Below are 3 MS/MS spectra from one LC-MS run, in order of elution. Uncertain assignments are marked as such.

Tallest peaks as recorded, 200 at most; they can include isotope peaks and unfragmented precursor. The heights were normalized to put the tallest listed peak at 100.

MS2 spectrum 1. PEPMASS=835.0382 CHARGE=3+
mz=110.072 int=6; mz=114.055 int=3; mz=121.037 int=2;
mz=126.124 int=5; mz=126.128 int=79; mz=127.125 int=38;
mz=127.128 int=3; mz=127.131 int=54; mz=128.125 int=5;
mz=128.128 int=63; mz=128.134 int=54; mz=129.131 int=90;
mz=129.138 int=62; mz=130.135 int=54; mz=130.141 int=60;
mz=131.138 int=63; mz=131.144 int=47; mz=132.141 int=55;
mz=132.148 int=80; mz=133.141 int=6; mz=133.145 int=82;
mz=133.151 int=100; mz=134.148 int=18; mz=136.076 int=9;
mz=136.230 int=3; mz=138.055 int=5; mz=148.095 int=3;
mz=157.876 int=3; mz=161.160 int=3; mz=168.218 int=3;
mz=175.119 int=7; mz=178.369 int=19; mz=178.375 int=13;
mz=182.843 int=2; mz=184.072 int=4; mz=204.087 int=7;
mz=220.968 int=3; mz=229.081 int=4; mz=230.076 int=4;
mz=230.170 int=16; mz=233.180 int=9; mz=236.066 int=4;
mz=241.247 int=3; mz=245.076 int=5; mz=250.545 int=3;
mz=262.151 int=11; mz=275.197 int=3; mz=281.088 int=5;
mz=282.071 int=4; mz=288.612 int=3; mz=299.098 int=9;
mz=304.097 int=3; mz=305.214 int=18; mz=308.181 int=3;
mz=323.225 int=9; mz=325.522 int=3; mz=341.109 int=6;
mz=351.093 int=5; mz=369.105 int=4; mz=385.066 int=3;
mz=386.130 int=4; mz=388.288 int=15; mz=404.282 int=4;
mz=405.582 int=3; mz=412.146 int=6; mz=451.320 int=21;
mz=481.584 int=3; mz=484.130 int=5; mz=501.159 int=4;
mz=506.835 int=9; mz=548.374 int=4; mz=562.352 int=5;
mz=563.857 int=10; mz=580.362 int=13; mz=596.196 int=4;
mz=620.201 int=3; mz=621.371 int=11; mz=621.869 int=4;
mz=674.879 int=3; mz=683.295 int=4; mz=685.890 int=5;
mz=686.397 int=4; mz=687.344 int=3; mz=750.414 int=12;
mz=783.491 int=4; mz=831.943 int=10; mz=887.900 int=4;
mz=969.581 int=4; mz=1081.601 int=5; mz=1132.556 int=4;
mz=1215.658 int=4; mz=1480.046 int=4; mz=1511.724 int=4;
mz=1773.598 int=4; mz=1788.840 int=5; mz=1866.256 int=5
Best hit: (+42.01)-ADNS(+79.97)SDEYEEDNK(+304.21)EK(+304.21) (fair, 70%) / (+42.01)-ADNSS(+79.97)DEYEEDNK(+304.21)EK(+304.21) (speculative, 30%)
Positional isomers that this scan does not fully resolve.
Protein's organism: Mus musculus
Assignments, taking the likeliest candidate: 114.055 -> b(1), 126.124 -> tag reporter, 126.128 -> tag reporter, 127.125 -> tag reporter, 127.128 -> tag reporter, 127.131 -> tag reporter, 128.125 -> tag reporter, 128.128 -> tag reporter, 128.134 -> tag reporter, 129.131 -> tag reporter, 129.138 -> tag reporter, 130.135 -> tag reporter, 130.141 -> tag reporter, 131.138 -> tag reporter, 131.144 -> tag reporter, 132.141 -> tag reporter, 132.148 -> tag reporter, 133.141 -> tag reporter, 133.145 -> tag reporter, 133.151 -> tag reporter, 134.148 -> tag reporter, 136.076 -> imm Y, 229.081 -> b(2), 305.214 -> cleaved tag, 412.146 -> b(4)-H3PO4, 451.320 -> y(1), 506.835 -> y(3)++, 562.352 -> y(2)-H2O, 563.857 -> y(4)++, 580.362 -> y(2), 621.371 -> y(5)++, 621.869 -> y(5)++ isotope, 685.890 -> y(6)++, 686.397 -> y(6)++ isotope, 750.414 -> y(7)++, 831.943 -> y(8)++

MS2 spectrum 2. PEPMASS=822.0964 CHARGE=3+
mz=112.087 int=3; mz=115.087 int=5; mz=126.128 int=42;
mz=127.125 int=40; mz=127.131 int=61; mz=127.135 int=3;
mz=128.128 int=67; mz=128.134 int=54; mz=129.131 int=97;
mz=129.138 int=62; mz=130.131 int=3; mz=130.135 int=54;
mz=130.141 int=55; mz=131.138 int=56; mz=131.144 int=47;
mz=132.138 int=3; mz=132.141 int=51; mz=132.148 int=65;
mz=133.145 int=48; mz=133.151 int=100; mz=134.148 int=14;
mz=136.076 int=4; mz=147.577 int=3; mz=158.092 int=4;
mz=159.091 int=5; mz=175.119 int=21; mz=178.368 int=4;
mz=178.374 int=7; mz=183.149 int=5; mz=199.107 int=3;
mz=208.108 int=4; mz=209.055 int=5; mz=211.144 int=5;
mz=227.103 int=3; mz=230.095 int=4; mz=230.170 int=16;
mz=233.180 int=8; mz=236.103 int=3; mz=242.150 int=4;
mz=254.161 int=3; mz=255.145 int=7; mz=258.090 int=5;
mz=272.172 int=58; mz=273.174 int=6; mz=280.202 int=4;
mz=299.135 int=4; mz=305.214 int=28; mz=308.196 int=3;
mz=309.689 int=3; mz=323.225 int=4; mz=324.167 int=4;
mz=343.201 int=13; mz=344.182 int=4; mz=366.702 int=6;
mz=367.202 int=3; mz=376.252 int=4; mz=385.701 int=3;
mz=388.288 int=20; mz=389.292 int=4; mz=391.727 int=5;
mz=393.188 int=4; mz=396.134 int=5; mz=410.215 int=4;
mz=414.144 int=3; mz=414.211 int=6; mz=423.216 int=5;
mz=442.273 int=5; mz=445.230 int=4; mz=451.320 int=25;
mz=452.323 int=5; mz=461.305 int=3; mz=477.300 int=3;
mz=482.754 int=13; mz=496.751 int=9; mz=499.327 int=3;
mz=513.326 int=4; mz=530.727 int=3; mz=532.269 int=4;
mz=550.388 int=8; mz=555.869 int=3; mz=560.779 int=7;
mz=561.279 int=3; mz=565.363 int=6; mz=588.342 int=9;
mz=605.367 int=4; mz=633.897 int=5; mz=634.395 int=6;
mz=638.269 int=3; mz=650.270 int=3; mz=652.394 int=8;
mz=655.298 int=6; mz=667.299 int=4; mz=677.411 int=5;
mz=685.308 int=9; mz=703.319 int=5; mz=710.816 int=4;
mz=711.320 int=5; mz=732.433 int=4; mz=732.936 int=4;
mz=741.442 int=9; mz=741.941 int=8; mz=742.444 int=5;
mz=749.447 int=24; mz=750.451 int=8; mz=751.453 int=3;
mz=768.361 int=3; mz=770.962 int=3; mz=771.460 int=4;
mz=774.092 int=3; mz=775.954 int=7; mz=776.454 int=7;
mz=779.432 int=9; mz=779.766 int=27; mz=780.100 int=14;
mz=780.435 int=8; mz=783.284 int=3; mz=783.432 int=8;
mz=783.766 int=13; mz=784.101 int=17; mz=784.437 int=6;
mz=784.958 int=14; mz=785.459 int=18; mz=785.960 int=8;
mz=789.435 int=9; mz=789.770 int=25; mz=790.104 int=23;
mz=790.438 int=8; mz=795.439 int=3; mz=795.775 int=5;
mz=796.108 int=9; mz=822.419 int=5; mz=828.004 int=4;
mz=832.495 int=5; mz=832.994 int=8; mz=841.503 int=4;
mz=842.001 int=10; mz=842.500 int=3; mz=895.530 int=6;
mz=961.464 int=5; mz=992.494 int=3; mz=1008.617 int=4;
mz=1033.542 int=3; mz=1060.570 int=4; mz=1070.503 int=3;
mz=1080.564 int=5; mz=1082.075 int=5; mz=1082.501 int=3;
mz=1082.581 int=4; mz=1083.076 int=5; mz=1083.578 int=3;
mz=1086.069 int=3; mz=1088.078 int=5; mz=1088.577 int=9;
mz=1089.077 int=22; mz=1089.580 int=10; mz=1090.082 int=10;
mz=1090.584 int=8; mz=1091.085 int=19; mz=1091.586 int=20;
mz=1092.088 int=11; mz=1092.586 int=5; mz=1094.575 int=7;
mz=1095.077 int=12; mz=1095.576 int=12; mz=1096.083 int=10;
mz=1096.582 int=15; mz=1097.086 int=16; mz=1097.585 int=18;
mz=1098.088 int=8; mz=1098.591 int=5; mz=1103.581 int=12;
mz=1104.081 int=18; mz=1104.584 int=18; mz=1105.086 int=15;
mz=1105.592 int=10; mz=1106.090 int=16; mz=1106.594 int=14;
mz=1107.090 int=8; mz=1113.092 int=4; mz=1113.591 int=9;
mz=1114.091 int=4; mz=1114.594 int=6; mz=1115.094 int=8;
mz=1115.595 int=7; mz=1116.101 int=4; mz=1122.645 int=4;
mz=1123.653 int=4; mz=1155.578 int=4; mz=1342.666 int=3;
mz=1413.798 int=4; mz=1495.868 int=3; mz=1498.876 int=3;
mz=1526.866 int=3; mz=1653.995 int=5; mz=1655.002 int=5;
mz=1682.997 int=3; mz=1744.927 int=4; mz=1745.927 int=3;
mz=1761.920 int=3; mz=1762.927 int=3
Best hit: (+304.21)-GSRPPLILQSQSLPC(+57.02)SS(+79.97)PR (good, 85%) / (+304.21)-GSRPPLILQSQS(+79.97)LPC(+57.02)SSPR (speculative, 5%) / (+304.21)-GSRPPLILQSQSLPC(+57.02)S(+79.97)SPR (speculative, 5%)
Positional isomers that this scan does not fully resolve.
Backbone bonds with an ion: 9 of 18 | Protein's organism: Mus musculus | Order not shown by the fragments: G1-R3, P4-I7, L8-Q9, P14-S17
Assignments, taking the likeliest candidate: 112.087 -> imm R-NH3, 126.128 -> tag reporter, 127.125 -> tag reporter, 127.131 -> tag reporter, 127.135 -> tag reporter, 128.128 -> tag reporter, 128.134 -> tag reporter, 129.131 -> tag reporter, 129.138 -> tag reporter, 130.131 -> tag reporter, 130.135 -> tag reporter, 130.141 -> tag reporter, 131.138 -> tag reporter, 131.144 -> tag reporter, 132.138 -> tag reporter, 132.141 -> tag reporter, 132.148 -> tag reporter, 133.145 -> tag reporter, 133.151 -> tag reporter, 134.148 -> tag reporter, 158.092 -> y(1)-NH3, 175.119 -> y(1), 254.161 -> y(2)-H2O, 255.145 -> y(2)-NH3, 272.172 -> y(2), 273.174 -> y(2) isotope, 305.214 -> cleaved tag, 308.196 -> int(PPL), 343.201 -> b(4)-NH3++, 391.727 -> b(5)-NH3++, 513.326 -> b(7)++, 588.342 -> b(3)-NH3, 605.367 -> b(3), 633.897 -> b(9)++, 634.395 -> b(9)++ isotope, 677.411 -> b(10)++, 685.308 -> y(6)-H3PO4, 711.320 -> y(12)-H2O++, 732.433 -> b(11)-H2O++, 732.936 -> b(11)-H2O++ isotope, 741.442 -> b(11)++, 741.941 -> b(11)++ isotope, 742.444 -> b(11)++ 2nd isotope, 775.954 -> b(12)-H2O++, 776.454 -> b(12)-H2O++ isotope, 783.284 -> y(6), 784.958 -> b(12)++, 785.459 -> b(12)++ isotope, 785.960 -> b(12)++ 2nd isotope, 789.435 -> parent-H3PO4+++, 789.770 -> parent-H3PO4+++ isotope, 790.104 -> parent-H3PO4+++ 2nd isotope, 790.438 -> parent-H3PO4+++ 3rd isotope, 832.495 -> b(13)-H2O++, 832.994 -> b(13)-NH3++, 841.503 -> b(13)++, 895.530 -> b(6)-NH3, 1008.617 -> b(7)-NH3, 1761.920 -> y(16)-H3PO4, 1762.927 -> y(16)-H3PO4 isotope

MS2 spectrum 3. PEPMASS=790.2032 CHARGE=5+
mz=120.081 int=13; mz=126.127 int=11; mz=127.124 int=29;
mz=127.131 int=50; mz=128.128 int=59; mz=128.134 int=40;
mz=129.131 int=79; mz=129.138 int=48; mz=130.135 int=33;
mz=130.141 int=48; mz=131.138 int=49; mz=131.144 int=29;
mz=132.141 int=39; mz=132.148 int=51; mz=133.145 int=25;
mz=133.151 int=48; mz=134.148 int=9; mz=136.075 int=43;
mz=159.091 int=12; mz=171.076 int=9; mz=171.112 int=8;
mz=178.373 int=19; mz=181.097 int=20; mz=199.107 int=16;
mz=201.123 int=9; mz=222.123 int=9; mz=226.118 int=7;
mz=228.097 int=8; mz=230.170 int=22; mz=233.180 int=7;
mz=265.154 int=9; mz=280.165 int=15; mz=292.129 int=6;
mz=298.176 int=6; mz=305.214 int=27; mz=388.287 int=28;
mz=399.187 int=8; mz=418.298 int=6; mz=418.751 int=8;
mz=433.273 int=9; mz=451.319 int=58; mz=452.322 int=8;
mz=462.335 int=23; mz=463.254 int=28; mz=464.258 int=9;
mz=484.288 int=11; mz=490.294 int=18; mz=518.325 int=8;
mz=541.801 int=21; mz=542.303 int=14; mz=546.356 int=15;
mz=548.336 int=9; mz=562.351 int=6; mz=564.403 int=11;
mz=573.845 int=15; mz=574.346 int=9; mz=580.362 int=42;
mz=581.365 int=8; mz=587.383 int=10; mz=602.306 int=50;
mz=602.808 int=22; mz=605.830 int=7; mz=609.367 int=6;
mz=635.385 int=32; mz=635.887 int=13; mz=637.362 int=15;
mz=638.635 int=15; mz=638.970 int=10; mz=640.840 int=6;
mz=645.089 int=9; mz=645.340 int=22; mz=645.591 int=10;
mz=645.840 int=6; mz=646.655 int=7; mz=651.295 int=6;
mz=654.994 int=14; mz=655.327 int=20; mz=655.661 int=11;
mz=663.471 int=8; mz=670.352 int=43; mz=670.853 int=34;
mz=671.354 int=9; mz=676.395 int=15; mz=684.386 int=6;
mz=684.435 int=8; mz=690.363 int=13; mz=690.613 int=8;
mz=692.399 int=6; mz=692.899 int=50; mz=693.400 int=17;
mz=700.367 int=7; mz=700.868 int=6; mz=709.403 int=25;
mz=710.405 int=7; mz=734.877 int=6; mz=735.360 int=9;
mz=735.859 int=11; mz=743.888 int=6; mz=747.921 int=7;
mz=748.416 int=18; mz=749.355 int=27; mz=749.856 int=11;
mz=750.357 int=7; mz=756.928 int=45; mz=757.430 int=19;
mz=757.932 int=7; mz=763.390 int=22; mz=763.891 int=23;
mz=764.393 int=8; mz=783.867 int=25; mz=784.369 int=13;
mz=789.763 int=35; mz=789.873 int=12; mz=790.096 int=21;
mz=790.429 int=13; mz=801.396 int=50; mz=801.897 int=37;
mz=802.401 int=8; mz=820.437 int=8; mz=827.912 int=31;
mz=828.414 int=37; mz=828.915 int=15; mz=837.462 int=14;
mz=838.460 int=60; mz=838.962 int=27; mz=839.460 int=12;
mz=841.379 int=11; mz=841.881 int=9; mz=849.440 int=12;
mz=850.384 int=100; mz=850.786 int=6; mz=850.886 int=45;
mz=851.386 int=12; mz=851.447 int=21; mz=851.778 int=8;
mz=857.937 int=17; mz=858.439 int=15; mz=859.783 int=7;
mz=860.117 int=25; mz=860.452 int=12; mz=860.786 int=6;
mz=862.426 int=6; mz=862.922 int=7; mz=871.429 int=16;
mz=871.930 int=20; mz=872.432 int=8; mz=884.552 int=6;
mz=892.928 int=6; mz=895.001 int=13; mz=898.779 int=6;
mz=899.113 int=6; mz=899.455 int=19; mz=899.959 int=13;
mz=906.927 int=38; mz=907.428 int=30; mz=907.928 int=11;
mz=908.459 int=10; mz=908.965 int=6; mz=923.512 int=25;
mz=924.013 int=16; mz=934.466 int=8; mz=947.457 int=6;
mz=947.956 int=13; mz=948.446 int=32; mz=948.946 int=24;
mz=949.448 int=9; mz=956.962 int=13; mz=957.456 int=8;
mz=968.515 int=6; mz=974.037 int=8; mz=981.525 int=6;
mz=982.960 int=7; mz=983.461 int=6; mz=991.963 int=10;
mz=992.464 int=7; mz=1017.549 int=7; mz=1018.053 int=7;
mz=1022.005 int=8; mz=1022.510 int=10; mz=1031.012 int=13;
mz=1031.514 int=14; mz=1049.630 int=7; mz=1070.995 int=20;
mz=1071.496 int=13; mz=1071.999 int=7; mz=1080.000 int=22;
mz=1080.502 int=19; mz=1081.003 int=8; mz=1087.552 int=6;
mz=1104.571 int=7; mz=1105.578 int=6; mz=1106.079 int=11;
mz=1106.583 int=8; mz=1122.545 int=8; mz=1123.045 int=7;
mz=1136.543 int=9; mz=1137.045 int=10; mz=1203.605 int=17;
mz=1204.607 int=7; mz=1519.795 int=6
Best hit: (+304.21)-QGFPDRES(+79.97)PVSDLTSTGLYQDK(+304.21)QEEK(+304.21) (firm, 99%)
Backbone bonds with an ion: 20 of 25 | Protein's organism: Mus musculus | Order not shown by the fragments: P4-D5, R6-S8, P9-V10, S11-D12
Assignments: 120.081 -> imm F, 126.127 -> tag reporter, 127.124 -> tag reporter, 127.131 -> tag reporter, 128.128 -> tag reporter, 128.134 -> tag reporter, 129.131 -> tag reporter, 129.138 -> tag reporter, 130.135 -> tag reporter, 130.141 -> tag reporter, 131.138 -> tag reporter, 131.144 -> tag reporter, 132.141 -> tag reporter, 132.148 -> tag reporter, 133.145 -> tag reporter, 133.151 -> tag reporter, 134.148 -> tag reporter, 136.075 -> imm Y, 171.112 -> int(GL), 292.129 -> int(YQ), 305.214 -> cleaved tag, 399.187 -> int(PVSD), 433.273 -> b(1), 451.319 -> y(1), 452.322 -> y(1) isotope, 490.294 -> b(2), 548.336 -> int(DK(+304.21)), 562.351 -> y(2)-H2O, 580.362 -> y(2), 581.365 -> y(2) isotope, 602.306 -> b(8)-H3PO4++, 602.808 -> b(8)-H3PO4++ isotope, 609.367 -> a(3), 635.385 -> y(5)++, 635.887 -> y(5)++ isotope, 637.362 -> b(3), 651.295 -> b(8)++, 676.395 -> int(QDK(+304.21)), 684.386 -> y(6)-NH3++, 692.899 -> y(6)++, 693.400 -> y(6)++ isotope, 700.367 -> b(10)-H3PO4++, 700.868 -> b(10)-H3PO4++ isotope, 709.403 -> y(3), 710.405 -> y(3) isotope, 743.888 -> b(11)-H3PO4++, 747.921 -> y(7)-H2O++, 748.416 -> y(7)-NH3++, 749.355 -> b(10)++, 749.856 -> b(10)++ isotope, 750.357 -> b(10)++ 2nd isotope, 756.928 -> y(7)++, 757.430 -> y(7)++ isotope, 757.932 -> y(7)++ 2nd isotope, 783.867 -> b(11)-H2O++, 784.369 -> b(11)-H2O++ isotope, 801.396 -> b(12)-H3PO4++, 801.897 -> b(12)-H3PO4++ isotope, 802.401 -> b(12)-H3PO4++ 2nd isotope, 820.437 -> y(4)-NH3, 837.462 -> y(4), 838.460 -> y(8)++, 838.962 -> y(8)++ isotope, 839.460 -> int(YQDK(+304.21)), 841.379 -> b(12)-H2O++, 841.881 -> b(12)-H2O++ isotope, 849.440 -> b(5), 850.384 -> b(12)++, 850.886 -> b(12)++ isotope, 851.386 -> b(12)++ 2nd isotope, 857.937 -> b(13)-H3PO4++, 858.439 -> b(13)-H3PO4++ isotope, 895.001 -> y(9)++, 906.927 -> b(13)++, 907.428 -> b(13)++ isotope, 907.928 -> b(13)++ 2nd isotope, 908.459 -> b(14)-H3PO4++, 908.965 -> b(14)-H3PO4++ isotope, 923.512 -> y(10)++, 924.013 -> y(10)++ isotope, 948.446 -> b(14)-H2O++, 948.946 -> b(14)-H2O++ isotope, 949.448 -> b(14)-H2O++ 2nd isotope, 974.037 -> y(11)++, 991.963 -> b(15)-H2O++, 992.464 -> b(15)-H2O++ isotope, 1017.549 -> y(12)++, 1018.053 -> y(12)++ isotope, 1031.012 -> b(17)-H3PO4++, 1031.514 -> b(17)-H3PO4++ isotope, 1070.995 -> b(17)-H2O++, 1071.496 -> b(17)-H2O++ isotope, 1071.999 -> b(17)-H2O++ 2nd isotope, 1080.000 -> b(17)++, 1080.502 -> b(17)++ isotope, 1081.003 -> b(17)++ 2nd isotope, 1087.552 -> b(18)-H3PO4++, 1136.543 -> b(18)++, 1137.045 -> b(18)++ isotope, 1203.605 -> b(8)-H3PO4, 1204.607 -> b(8)-H3PO4 isotope

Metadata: The sample originates from Mus musculus. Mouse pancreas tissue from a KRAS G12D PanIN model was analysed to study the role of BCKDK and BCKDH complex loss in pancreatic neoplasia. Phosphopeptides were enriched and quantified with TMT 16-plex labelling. Experimental condition: material: pancreas tissue; extract: phosphopeptide enrichment (Fe-NTA). Protease used: trypsin. Fragmentation was carried out by HCD, with Orbitrap Fusion Lumos as the instrument.